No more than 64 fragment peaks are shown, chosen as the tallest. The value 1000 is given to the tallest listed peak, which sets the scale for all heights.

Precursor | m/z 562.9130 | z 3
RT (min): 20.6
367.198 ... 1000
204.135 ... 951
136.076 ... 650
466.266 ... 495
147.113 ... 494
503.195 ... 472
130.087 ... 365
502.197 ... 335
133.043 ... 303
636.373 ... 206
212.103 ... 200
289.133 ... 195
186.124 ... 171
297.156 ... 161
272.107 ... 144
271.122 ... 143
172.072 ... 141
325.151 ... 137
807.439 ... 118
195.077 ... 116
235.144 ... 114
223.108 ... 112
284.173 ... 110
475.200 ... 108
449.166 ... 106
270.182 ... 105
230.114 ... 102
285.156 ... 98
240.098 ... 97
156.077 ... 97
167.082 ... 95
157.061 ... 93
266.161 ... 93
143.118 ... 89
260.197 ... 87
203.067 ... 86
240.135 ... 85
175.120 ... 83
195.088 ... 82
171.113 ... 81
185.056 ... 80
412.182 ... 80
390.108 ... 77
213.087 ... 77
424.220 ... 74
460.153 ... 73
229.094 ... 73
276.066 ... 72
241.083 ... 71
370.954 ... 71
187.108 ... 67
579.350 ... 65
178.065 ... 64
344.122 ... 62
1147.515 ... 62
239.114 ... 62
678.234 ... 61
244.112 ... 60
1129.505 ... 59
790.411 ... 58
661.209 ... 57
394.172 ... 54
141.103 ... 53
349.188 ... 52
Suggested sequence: C(+57.02)KC(+57.02)DNSDGNGLVYGK
Confidence: 0.99
Mods: carbamidomethylation on C1 and carbamidomethylation on C3 | Calculated mass: 1685.7138 Da | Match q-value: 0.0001 | Protein: Integrin beta-like protein 1 (ITGBL1, A0A9L0SZM1) | Residues: 162-176 | Protein's organism: Equus caballus
Peaks accounted for: y(1)-NH3 130.09 | a(1) 133.04 | immonium Y 136.08 | internal-GL-CO 143.12 | y(1) 147.11 | internal-GL 171.11 | internal-GN 172.07 | internal-SD-H2O 185.06 | y(2)-H2O 186.12 | y(2)-NH3 187.11 | internal-SD 203.07 | y(2) 204.14 | internal-GNG 229.09 | internal-GLV 270.18 | b(2)-H2O 271.12 | b(2)-NH3 272.11 | internal-C(+57.02)D 276.07 | internal-NGL 285.16 | b(2) 289.13 | internal-DGNG 344.12 | y(3)-H2O 349.19 | y(3) 367.20 | internal-C(+57.02)DN 390.11 | b(3) 449.17 | b(8)-H2O(2+) 460.15 | y(4) 466.27 | y(5) 579.35 | y(6) 636.37 | b(5)-NH3 661.21 | b(5) 678.23 | y(8)-NH3 790.41 | y(8) 807.44

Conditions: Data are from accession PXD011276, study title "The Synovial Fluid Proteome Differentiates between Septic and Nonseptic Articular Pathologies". The material is from Equus caballus. Sample details: material: synovial fluid; health: healthy; collection: post mortem, abattoir; extract: ProteoMiner low-abundance protein enrichment, on-bead tryptic digest. Protein cleavage by trypsin. Acquisition was done on Q Exactive.